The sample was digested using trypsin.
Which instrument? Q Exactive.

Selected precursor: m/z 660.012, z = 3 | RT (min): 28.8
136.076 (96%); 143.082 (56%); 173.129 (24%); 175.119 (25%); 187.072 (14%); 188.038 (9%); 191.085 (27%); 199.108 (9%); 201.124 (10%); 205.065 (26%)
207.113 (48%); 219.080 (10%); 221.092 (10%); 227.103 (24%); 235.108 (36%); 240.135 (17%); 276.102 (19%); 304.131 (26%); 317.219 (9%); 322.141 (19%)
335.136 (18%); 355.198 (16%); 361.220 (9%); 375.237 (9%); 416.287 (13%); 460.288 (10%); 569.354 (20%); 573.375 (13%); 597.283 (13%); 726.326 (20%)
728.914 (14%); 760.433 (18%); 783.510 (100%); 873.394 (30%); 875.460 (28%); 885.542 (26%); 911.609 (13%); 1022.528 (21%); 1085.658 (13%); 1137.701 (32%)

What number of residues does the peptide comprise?
Length: 18 residues.

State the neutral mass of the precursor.
1977.014 Da = 3 × (m/z − 1.00728).

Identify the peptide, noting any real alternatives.
SMGM[Oxidation]VFGDPEKPLLVSVR
Certainty: very strong, 98%

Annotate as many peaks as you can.
- y1, 175.119
- a2, 191.085
- b2, 219.080
- b3, 276.102
- GM[Oxidation]V internal, 304.131
- PEK internal, 355.198
- y3, 361.220
- y4, 460.288
- y10^2, 569.354
- y5, 573.375
- y13^2, 728.914
- y7, 783.510
- y8, 911.609
- y10, 1137.701
Probable co-eluting peptide: YASLGDVVVVAVK, 2+, precursor 660.38. Ions: b2 235.108, y3 317.219, b3 322.141, y4 416.287, y9 885.542, y11 1085.658